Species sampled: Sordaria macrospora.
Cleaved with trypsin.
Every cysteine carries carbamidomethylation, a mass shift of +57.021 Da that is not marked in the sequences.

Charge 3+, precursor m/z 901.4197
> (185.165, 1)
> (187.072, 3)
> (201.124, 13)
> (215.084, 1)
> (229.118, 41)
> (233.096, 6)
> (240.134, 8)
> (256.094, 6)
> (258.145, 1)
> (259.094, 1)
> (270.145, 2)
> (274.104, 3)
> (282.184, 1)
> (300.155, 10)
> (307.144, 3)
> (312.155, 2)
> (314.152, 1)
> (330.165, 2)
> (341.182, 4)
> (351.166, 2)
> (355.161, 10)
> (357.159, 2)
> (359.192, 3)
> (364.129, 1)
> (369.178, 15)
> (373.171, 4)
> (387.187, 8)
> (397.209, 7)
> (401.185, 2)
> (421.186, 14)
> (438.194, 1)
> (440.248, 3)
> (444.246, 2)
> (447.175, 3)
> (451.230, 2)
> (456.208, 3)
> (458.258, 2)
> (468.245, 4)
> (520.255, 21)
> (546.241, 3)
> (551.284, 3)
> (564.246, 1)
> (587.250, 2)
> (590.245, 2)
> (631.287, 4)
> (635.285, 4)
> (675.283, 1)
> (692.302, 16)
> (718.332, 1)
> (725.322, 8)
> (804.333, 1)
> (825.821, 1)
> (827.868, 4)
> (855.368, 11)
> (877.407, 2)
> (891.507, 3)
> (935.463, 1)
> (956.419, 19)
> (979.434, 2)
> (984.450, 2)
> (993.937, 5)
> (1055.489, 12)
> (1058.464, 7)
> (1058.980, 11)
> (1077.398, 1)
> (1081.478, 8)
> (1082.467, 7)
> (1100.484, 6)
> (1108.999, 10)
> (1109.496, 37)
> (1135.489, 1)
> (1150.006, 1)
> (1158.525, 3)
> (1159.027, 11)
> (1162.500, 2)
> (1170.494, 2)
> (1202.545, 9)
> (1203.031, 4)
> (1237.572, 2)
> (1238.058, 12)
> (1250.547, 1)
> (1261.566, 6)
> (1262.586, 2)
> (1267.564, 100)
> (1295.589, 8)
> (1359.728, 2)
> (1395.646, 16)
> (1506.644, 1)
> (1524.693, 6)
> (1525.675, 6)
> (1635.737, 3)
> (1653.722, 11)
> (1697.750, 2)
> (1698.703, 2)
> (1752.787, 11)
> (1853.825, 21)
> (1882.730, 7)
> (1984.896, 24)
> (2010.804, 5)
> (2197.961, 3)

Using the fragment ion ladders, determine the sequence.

Precursor (3+) at m/z 901.4197: neutral mass 2701.237 Da.

y ladder (C-terminus first), start = water + proton (19.018):
y2 307.144: +288.126 = perhaps C(+57.02) + K (order unknown)
y ion 421.186: +114.042 = tentatively N, or G + G
y ion 520.255: +99.069 = V
y ion 635.285: +115.030 = D
y ion 692.302: +57.017 = G
y ion 855.368: +163.066 = Y
y ion 956.419: +101.051 = T
y ion 1055.489: +99.070 = V
y ion 1267.564: +212.075 = perhaps D + P (order unknown)
y ion 1395.646: +128.082 = K
y ion 1524.693: +129.047 = E
y ion 1653.722: +129.029 = E
y ion 1752.787: +99.065 = V
y ion 1853.825: +101.038 = T
What remains between the final y ion and the whole peptide (MH+)? 848.42 = a gap that this step does not resolve

b series, N-terminal end first, starting from the mass of a proton (1.007):
b2 229.118: +228.111 = perhaps D + L/I, or E + V, or M + P (order unknown)
b3 300.155: +71.037 = A
b4 387.187: +87.032 = S
b ion 718.332: +331.145 = a gap that this step does not resolve

b 718.332 plus y 1853.825 differs from the neutral mass plus two protons by 131.09 = M

These steps get as far as <gap 228.111>AS<gap 331.145>MTVEEK<gap 212.075>VTYGDV<gap 114.042><gap 288.126>, leaving the gaps open.

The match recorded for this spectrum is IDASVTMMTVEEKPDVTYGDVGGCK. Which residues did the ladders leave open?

The gap of 228.111 is ID, calculated 228.111.
The gap of 331.145 is VTM, calculated 331.157.
The gap of 212.075 is PD, calculated 212.080.
The gap of 114.042 is GG, calculated 114.043.
The gap of 288.126 is C(cam)K, calculated 288.126.
The whole peptide comes to 2701.229 Da, against 2701.237 measured.

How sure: very strong, 99%
Ions assigned: 1267.56 -> y12, 229.12 -> b2, 1984.90 -> y18, 520.26 -> y5, 1853.83 -> y17, 956.42 -> y9, 1395.65 -> y13, 692.30 -> y7, 369.18 -> b4-H2O, 421.19 -> y4, 201.12 -> a2, 1055.49 -> y10, 1653.72 -> y15, 1752.79 -> y16, 855.37 -> y8, 300.16 -> b3, 1109.00 -> y20²⁺, 387.19 -> b4, 240.13 -> internal-EK-H2O, 1058.46 -> y19²⁺, 1524.69 -> y14, 233.10 -> internal-TM, 256.09 -> internal-DAS-H2O, 1100.48 -> y20-NH3²⁺, 635.29 -> y6, 373.17 -> internal-DASV, 468.25 -> b5-H2O, 341.18 -> internal-KPD, 440.25 -> internal-KPDV, 1158.53 -> y21²⁺, 307.14 -> y2, 274.10 -> internal-DAS, 359.19 -> a4, 187.07 -> internal-DA, 1635.74 -> y15-H2O, 1237.57 -> y23²⁺, 1170.49 -> y11, 330.17 -> internal-TVE, 984.45 -> y18-NH3²⁺, 312.16 -> internal-PDV, 1250.55 -> y12-NH3, 259.09 -> internal-EE, 258.15 -> internal-EK, 215.08 -> internal-TM-H2O, 675.28 -> y7-NH3, 1150.01 -> y21-NH3²⁺, 718.33 -> b7